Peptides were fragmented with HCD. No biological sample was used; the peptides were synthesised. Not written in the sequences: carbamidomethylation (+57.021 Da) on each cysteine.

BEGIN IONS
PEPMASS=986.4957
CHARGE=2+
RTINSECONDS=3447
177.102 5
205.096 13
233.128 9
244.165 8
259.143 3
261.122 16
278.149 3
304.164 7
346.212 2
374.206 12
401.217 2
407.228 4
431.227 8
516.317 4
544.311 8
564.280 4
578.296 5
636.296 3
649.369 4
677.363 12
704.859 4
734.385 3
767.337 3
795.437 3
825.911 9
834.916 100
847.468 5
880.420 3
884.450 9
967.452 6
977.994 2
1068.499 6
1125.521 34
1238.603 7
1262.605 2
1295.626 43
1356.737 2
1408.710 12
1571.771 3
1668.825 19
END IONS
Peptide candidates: {"GFVPYIGIGTSLMNDYPK": 0.99}
PTMs: none; Calculated monoisotopic mass: 1970.9812 Da; Precursor error: -2.2 ppm; Intensity explained: 94%; Backbone bonds with an ion: 14 of 17
Fragment annotation: 177.102: a2, 205.096: b2, 233.128: int PY-CO, 244.165: y2, 261.122: int PY, 304.164: b3, 374.206: int PYI, 401.217: b4, 407.228: y3, 431.227: int PYIG, 544.311: int PYIGI, 564.280: b5, 636.296: y5, 649.369: a6, 677.363: b6, 704.859: y13 2+, 734.385: b7, 767.337: y6, 825.911: y15-H2O 2+, 834.916: y15 2+, 847.468: b8, 880.420: y7, 884.450: y16 2+, 967.452: y8, 1068.499: y9, 1125.521: y10, 1238.603: y11, 1295.626: y12, 1408.710: y13, 1571.771: y14, 1668.825: y15